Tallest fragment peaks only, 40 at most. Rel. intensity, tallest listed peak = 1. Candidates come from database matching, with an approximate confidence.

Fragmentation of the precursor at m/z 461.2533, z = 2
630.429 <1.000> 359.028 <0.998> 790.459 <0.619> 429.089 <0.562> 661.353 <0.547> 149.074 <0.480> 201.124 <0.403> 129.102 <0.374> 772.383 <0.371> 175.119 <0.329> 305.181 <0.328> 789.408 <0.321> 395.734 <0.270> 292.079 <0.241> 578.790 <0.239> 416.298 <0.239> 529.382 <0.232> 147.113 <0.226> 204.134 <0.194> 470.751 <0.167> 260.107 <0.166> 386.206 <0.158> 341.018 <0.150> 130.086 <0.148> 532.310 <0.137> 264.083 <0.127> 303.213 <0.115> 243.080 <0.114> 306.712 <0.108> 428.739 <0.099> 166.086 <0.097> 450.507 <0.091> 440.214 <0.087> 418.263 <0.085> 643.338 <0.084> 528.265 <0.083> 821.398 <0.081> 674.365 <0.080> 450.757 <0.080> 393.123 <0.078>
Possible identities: {"MC(+57.02)TIIKR": "99%"}
Modified residues: carbamidomethylation on C2
Elemental formula: C38H72N12O10S2
Calculated mass: 920.4936 Da
Precursor error: -1.7 ppm
Intensity explained: 33%
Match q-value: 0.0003
Protein's organism: Mus musculus
Precursor neutral mass: 920.492 Da
Order not fixed by the main ion series: none
Marked peaks:
175.12 → y1
303.21 → y2
416.30 → y3
529.38 → y4
630.43 → y5
790.46 → y6
395.73 → y6²⁺
292.08 → b2
393.12 → b3
306.71 → y5-H2O²⁺
264.08 → a2
Looks chimeric with: MQENITGK [z=2] - y1 147.11, y2 204.13, b2 260.11, y3 305.18, y4 418.26, y5 532.31, y6 661.35, y7 789.41

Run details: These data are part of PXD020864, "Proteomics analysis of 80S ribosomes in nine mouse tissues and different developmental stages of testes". Derived from Mus musculus. The digesting enzyme was trypsin. The peptide ions were fragmented by HCD; the mass spectrometer was Orbitrap Fusion Lumos.